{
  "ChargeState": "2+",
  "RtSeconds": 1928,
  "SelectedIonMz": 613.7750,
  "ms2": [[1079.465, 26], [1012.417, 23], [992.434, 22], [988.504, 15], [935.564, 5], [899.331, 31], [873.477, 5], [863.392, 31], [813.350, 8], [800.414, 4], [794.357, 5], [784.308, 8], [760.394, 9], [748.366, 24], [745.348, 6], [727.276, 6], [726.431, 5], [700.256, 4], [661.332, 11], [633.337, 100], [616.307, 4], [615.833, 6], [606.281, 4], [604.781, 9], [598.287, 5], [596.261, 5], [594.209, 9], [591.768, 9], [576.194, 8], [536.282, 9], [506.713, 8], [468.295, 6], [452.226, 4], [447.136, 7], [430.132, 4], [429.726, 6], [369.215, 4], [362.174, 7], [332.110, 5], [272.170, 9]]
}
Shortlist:
1. FSEDDPYTPR (99%)
Modifications: none | Formula: C54H75N13O20 | Calculated mass: 1225.5251 Da | Matched intensity: 55% | Backbone bonds with an ion: 7 of 9 | Order taken from the database: Y7-T8, P9-R10
Assigned peaks:
y2+	272.170
y4+	536.282
y5+	633.337
y6+	748.366
y7+	863.392
y8+	992.434
y9+	1079.465
b5+	594.209
y5-NH3+	616.307
b5-H2O+	576.194
SED internal	332.110
PYT internal	362.174
SEDD internal	447.136

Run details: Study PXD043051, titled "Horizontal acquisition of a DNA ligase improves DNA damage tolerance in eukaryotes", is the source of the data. Taxon: Adineta vaga. Peptides were produced with trypsin as the protease. The peptides were measured on timsTOF Pro.